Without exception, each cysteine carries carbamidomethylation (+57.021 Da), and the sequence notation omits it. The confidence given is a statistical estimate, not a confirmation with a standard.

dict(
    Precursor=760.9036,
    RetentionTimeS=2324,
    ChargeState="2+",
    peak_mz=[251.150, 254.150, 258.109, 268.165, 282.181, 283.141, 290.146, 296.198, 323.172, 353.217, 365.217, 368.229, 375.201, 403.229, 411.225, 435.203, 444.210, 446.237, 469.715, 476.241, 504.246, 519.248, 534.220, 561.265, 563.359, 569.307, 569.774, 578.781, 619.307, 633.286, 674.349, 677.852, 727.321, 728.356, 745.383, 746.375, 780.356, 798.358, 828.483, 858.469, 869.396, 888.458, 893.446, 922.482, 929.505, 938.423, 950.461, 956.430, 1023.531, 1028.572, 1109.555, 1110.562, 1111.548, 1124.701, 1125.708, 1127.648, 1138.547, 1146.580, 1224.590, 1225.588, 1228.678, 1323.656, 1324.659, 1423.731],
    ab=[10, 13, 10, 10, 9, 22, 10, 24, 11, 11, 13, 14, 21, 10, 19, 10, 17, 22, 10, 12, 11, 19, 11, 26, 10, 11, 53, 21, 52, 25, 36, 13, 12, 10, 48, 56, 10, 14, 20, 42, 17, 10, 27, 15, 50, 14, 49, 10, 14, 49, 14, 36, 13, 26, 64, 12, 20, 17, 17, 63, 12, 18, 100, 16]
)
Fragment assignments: 375.201 is b3, 504.246 is b4, 633.286 is b5, 728.356 is b6-H2O, 746.375 is b6, 893.446 is b7, 950.461 is b8, 1146.580 is b10
Putative peptide: VFQEEIFGPVVSVA - 85%; else none of these - 15%
Formula: C72H109N15O21; Theoretical neutral mass: 1519.7922 Da; Cleavages seen: 7 of 13; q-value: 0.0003; Protein: Aldehyde dehydrogenase family protein (MXAN_5040, Q1D2C8); Location: 398-411; Measured neutral mass: 1519.793 Da; Specificity: one end was not made by the enzyme; Order taken from the database: V1-Q3, P9-V10, V11-A14

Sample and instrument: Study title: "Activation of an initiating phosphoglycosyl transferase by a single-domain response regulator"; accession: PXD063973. Sample source (organism): Myxococcus xanthus DK 1622. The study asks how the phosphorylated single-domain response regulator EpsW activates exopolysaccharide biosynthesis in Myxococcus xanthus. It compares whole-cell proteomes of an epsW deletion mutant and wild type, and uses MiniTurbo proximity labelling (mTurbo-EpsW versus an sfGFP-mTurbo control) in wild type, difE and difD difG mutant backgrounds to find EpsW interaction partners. Recorded for this sample: strain: DK1622 background; material: cells. Protein cleavage by trypsin. Measured on Orbitrap Exploris 480 (HCD).